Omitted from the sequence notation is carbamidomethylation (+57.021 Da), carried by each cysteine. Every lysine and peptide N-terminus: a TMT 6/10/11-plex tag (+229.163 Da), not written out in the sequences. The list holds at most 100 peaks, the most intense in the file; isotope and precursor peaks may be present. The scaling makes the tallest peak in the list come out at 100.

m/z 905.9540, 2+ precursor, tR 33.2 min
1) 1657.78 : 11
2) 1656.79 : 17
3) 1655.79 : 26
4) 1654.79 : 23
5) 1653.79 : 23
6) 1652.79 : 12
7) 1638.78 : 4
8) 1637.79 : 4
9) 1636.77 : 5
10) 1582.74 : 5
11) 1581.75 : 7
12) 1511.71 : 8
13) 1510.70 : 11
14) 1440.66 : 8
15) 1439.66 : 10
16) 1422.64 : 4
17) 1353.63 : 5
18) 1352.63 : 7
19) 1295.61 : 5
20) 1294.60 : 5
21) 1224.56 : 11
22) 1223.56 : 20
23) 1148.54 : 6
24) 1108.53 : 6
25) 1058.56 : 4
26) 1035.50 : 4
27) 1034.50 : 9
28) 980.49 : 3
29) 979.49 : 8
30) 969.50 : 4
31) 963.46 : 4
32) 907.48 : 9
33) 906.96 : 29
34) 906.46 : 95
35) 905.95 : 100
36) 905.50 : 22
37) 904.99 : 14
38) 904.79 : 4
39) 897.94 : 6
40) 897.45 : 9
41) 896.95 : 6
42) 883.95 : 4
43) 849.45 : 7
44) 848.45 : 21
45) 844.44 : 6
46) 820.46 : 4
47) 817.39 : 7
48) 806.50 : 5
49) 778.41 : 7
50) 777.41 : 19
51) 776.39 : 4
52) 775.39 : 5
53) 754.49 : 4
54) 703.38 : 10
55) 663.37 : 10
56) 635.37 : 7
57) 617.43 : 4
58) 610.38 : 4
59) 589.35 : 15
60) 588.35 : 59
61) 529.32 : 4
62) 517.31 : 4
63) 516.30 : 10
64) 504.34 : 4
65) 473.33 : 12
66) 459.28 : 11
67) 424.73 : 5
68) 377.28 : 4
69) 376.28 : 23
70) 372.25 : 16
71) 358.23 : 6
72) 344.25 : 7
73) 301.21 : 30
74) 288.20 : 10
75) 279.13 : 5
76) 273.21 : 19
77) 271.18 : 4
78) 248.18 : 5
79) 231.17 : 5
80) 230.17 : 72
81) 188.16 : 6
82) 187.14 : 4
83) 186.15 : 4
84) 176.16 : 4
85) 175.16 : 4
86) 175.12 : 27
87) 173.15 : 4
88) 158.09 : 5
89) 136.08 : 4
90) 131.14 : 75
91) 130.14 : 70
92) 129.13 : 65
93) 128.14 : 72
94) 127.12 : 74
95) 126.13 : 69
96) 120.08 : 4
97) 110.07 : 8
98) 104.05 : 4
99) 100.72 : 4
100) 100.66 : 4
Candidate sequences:
1) AASGFNAMEDAQTLR, probability 99%
Matched intensity: 77%
Cleavages seen: 14 of 14
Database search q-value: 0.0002
Protein's organism: Homo sapiens
Neutral mass: 1809.893 Da
Stretches of unproven order: none
Annotation: y1 175.12 | y2 288.20 | y5 588.35 | y6 703.38 | y8 963.46 | y9 1034.50 | y10 1148.54 | y11 1295.61 | y12 1352.63 | y13 1439.66 | y14 1510.70 | b1 301.21 | b2 372.25 | b3 459.28 | b4 516.30 | b5 663.37 | b6 777.41 | b7 848.45 | b8 979.49 | b9 1108.53 | b10 1223.56 | b11 1294.60 | b12 1422.64 | b14 1636.77 | y1-NH3 158.09 | y2-NH3 271.18 | a1 273.21 | a2 344.25 | a5 635.37 | a7 820.46 | precursor-H2O++ 896.95 | precursor-NH3++ 897.45 | precursor++ 905.95 | M immonium 104.05 | F immonium 120.08 | intact tag 230.17 | reporter 126.13 | reporter 127.12 | reporter 128.14 | reporter 129.13 | reporter 130.14 | reporter 131.14 | intact tag iso1 231.17 | y5 iso1 589.35 | b6 iso1 778.41 | b7 iso1 849.45 | precursor-NH3++ iso1 897.94 | precursor++ iso1 906.46 | precursor++ iso2 906.96 | b8 iso1 980.49 | y9 iso1 1035.50 | b10 iso1 1224.56 | y12 iso1 1353.63 | y13 iso1 1440.66 | y14 iso1 1511.71

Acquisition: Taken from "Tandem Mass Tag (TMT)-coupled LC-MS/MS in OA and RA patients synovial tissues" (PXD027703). Biological source: Homo sapiens. Recorded for this sample: run type: fraction series; material: synovial tissue; mixed groups: rheumatoid arthritis pools and osteoarthritis pools; extract: high pH reversed-phase peptide fraction. Protease used: trypsin. Fragmentation was carried out by HCD, with Q Exactive as the instrument.